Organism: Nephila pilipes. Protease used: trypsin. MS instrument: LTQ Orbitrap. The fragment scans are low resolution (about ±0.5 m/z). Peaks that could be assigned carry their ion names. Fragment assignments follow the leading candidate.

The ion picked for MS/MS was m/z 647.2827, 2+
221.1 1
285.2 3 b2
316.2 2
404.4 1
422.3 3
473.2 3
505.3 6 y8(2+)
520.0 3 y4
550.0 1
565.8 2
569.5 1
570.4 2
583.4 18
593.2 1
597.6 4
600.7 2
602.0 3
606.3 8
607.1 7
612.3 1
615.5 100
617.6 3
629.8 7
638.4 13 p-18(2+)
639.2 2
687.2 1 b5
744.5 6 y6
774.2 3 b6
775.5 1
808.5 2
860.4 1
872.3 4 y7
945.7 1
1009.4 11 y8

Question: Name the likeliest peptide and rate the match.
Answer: M[Oxidation]HHQHSPTM[Oxidation]R
Confidence: very likely, 95%

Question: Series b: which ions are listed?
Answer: b2, b5 and b6.

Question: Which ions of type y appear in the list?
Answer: y4, y6, y7 and y8.

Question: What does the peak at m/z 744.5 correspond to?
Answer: That peak, m/z 744.5, is y6: the last 6 residues (HSPTMR), charge 1+.